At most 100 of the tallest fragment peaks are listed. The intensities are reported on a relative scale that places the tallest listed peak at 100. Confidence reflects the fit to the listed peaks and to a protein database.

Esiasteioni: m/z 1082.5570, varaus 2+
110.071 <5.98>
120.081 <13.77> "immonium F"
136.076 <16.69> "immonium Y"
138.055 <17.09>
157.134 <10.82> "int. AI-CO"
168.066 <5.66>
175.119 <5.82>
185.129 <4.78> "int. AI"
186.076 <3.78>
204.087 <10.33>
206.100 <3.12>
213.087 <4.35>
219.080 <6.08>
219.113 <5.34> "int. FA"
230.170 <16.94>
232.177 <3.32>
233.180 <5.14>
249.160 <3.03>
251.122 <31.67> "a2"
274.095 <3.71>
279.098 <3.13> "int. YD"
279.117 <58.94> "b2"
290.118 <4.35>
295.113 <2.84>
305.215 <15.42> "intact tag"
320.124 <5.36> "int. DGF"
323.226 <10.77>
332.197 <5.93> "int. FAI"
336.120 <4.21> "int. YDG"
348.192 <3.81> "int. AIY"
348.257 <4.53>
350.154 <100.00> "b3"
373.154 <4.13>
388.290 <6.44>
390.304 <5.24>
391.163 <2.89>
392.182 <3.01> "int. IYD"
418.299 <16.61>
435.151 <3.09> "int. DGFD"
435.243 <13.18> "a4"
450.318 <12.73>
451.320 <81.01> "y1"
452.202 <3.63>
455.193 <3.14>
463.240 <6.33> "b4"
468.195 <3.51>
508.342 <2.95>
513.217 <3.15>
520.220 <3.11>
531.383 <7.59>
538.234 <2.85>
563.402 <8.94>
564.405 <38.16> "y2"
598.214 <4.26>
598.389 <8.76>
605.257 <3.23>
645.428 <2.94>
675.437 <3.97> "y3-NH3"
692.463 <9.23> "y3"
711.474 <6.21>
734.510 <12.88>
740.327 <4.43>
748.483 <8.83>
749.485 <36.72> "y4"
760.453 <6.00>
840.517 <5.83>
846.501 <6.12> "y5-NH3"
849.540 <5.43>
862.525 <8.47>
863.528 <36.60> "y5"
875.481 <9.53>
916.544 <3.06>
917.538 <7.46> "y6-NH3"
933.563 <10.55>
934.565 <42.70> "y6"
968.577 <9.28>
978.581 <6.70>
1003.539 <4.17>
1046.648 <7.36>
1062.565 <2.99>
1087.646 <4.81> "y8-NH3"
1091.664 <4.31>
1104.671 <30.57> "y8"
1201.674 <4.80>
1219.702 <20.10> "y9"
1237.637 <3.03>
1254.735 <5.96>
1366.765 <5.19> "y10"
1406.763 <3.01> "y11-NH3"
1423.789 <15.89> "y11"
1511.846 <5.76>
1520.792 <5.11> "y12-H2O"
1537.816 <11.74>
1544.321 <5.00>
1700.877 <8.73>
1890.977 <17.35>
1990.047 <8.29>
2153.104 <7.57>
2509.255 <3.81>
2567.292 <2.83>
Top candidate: MFAIYDGFDGLANGQIK[TMTpro]
Certainty: 99%
PTMs: a TMTpro tag on K17
Calculated mass: 2163.0995 Da
Precursor error: -0.0 ppm
Explained intensity: 61%
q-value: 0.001
Neutral mass: 2163.099 Da
Residues whose order the peaks leave open: M1-F2, Y5-D6, G10-L11

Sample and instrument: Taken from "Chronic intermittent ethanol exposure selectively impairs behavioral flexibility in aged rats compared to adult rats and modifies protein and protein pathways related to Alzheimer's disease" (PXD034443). Taxonomy: Rattus norvegicus. Sample conditions: material: hippocampus; time: young adult (8 weeks old at start); tmt mix: ethanol gavage and water gavage rats; fraction: 4. Enzyme: trypsin. Spectra were acquired on Q Exactive HF.